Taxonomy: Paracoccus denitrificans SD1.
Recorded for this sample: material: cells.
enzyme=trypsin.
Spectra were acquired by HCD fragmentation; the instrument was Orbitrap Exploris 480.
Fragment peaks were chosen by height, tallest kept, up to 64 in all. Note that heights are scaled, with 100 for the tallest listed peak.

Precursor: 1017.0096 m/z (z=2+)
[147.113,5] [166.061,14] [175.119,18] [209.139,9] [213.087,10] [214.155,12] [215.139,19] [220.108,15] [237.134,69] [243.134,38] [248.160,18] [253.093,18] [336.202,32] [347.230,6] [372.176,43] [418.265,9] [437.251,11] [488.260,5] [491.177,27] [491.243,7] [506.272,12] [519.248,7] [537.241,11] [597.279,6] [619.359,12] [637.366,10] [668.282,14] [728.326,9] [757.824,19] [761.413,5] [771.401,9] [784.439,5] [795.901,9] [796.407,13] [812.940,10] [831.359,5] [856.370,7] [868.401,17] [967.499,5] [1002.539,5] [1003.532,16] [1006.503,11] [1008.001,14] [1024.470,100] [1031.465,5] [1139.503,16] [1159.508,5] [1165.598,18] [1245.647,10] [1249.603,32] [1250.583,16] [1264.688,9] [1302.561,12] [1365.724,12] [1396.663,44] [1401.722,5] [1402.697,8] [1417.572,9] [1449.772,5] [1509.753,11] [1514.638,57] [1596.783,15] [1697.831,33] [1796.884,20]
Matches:
#1 HDGNLMTVYAGLEDVAVTK (fairly confident, 90%)
Monoisotopic mass: 2031.9935 Da; Mass error: +5.5 ppm; Intensity explained: 16%; Bonds covered: 12 of 18; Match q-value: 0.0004; Protein: Peptidase M23B (Pden_2729, A1B5L9); Protein's organism: Paracoccus denitrificans; Order taken from the database: H1-D2, G3-L5, A10-G11, E13-V15
Marked peaks:
mz,ion
147.113,y(1)
248.160,y(2)
253.093,b(2)
347.230,y(3)
418.265,y(4)
537.241,b(5)
668.282,b(6)
761.413,y(7)
868.401,b(8)
1002.539,y(10)
1008.001,precursor-H2O++
1031.465,b(9)
1159.508,b(11)
1165.598,y(11)
1264.688,y(12)
1365.724,y(13)
Apparently also in the isolation window: VHVTSIFGADTGEFFIHR/2 at m/z 1017.02, with y(1) 175.119, b(2) 237.134, b(3) 336.202, b(4) 437.251, b(6) 637.366, b(7) 784.439, y(8) 1006.503, y(11) 1249.603, y(12) 1396.663, y(13) 1509.753, y(14) 1596.783, y(15) 1697.831, y(16) 1796.884